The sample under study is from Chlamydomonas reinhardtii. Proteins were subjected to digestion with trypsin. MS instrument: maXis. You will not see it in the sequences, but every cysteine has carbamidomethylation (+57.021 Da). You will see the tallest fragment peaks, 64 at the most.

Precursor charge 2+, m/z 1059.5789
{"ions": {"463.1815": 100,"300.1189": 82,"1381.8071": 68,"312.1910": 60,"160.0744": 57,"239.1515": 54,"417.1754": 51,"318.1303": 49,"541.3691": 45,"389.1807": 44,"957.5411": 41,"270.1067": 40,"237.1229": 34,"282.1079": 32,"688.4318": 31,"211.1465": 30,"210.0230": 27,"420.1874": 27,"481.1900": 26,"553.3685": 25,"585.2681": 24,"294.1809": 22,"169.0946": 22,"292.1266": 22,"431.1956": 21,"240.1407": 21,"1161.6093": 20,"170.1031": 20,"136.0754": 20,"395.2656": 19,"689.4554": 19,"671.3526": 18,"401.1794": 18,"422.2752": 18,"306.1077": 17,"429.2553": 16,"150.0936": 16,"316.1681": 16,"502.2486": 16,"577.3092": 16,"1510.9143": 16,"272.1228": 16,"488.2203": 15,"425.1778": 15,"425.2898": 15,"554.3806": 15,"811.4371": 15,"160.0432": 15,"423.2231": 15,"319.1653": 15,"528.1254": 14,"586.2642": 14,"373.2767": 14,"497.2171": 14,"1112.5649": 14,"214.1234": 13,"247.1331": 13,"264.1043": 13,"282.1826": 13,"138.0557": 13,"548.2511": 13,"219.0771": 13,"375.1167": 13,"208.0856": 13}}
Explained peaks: 136.0754 (immonium Y) | 270.1067 (int. PGD) | 282.1826 (int. PAI) | 294.1809 (int. PIT-H2O) | 300.1189 (b3-H2O) | 312.1910 (int. PIT) | 318.1303 (b3) | 373.2767 (y3) | 395.2656 (int. PAIL) | 417.1754 (int. PGDF) | 463.1815 (b4-H2O) | 481.1900 (b4) | 541.3691 (y5) | 585.2681 (int. PGDFPA) | 688.4318 (y6) | 957.5411 (y9) | 1161.6093 (b10) | 1381.8071 (y13)
First choice: [Acetyl]-SSTYQKPITIPGDFPAILK, probability 90%
Molecular formula: C99H156N22O29
Theoretical neutral mass: 2117.1409 Da
Mass error: +1.1 ppm
Matched intensity: 44%
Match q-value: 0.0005
Neutral mass: 2117.143 Da
Residues whose order the peaks leave open: S1-T3, Q5-K6, P7-I10, P11-D13, P15-A16, I17-K19